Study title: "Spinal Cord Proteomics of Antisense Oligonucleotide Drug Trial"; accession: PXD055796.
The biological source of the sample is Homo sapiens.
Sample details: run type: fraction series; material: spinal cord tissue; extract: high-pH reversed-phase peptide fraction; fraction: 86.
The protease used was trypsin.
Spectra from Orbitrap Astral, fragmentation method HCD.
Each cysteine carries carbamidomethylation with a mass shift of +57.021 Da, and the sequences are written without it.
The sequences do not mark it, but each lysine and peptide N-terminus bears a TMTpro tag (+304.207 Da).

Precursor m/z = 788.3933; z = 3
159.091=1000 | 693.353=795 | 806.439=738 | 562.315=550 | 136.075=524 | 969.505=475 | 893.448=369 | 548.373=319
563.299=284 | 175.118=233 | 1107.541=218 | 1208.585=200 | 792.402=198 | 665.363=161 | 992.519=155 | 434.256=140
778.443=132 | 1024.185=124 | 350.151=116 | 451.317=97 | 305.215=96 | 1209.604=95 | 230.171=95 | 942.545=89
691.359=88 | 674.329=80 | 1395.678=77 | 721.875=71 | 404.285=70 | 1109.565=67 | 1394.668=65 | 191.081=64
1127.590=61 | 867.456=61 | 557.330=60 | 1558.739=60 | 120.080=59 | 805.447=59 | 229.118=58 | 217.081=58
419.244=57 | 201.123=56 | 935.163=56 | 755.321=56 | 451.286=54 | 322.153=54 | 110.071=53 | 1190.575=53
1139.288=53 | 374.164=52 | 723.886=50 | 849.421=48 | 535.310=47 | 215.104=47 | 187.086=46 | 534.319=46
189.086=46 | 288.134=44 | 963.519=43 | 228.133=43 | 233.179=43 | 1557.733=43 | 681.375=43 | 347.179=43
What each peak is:
175.118  y1+
419.244  y3+
563.299  y5+
691.359  y6+
792.402  y7+
893.448  y8+
992.519  y9+
1107.541  y10+
1208.585  y11+
1394.668  y12+
1557.733  y13+
434.256  b1+
562.315  b2+
693.353  b3+
806.439  b4+
969.505  b5+
674.329  y6-NH3+
1190.575  y11-H2O+
534.319  a2+
665.363  a3+
778.443  a4+
189.086  internal TD-CO
201.123  internal VT
215.104  internal DV
217.081  internal TD
288.134  internal WT
322.153  internal YW-CO
350.151  internal YW
374.164  internal TQGS
136.075  Imm-Y
159.091  Imm-W
305.215  intact tag
1395.678  y12+ M+1
1558.739  y13+ M+1
Putative IDs: {"EQMIYWTDVTTQGSMIR": "high"}
PTMs: only the fixed ones
Formula: C97[13C]7H164N24[15N]2O32S2
Mass error: -1.7 ppm
Backbone bonds with an ion: 14 of 16
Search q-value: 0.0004
From protein: Prolow-density lipoprotein receptor-related protein 1 (LRP1, Q07954)
Protein positions: 3068-3084
Taxon: Homo sapiens
Measured neutral mass: 2362.158 Da
Stretches of unproven order: G13-S14, M15-I16